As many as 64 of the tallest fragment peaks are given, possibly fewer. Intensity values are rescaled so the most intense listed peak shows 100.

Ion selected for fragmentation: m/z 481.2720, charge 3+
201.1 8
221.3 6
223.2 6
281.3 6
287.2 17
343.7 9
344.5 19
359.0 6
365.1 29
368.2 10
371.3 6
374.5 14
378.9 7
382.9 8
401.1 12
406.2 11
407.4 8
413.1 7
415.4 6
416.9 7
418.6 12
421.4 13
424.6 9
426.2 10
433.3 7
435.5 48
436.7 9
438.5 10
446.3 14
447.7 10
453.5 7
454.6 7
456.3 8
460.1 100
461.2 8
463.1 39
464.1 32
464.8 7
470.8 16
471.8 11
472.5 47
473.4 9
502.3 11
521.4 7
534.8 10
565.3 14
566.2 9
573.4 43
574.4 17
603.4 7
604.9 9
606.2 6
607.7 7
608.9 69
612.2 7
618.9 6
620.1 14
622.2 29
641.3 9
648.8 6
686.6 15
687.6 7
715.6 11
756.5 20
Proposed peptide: GKNIEDVIAQGIGK
Match probability: 0.99
Next best: none
Modifications: none | Theoretical neutral mass: 1440.7936 Da | Precursor error: +0.4 ppm | Bonds covered: 4 of 13 | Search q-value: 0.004 | Source protein: Large ribosomal subunit protein P2 (RPLP2, P05387) | Protein's organism: Homo sapiens | Neutral mass: 1440.794 Da | Termini: one end was not made by the enzyme | Stretches of unproven order: G1-V7, G11-K14
Fragment matches: y_4 374.5; b_7^2 378.9; b_8^2 435.5; b_9^2 470.8; y_5 502.3; b_10^2 534.8; y_6 573.4; y_6 13C 574.4; b_12^2 or y_12-18^2 620.1; y_7 686.6; y_7 13C 687.6; b_7 756.5

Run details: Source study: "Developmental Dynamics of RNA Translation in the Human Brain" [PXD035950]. organism=Homo sapiens. Sample details: material: neurons. Peptides were produced with trypsin as the protease. Fragmentation: CID; instrument: LTQ Orbitrap Velos. The fragment scans are low resolution (about ±0.5 m/z).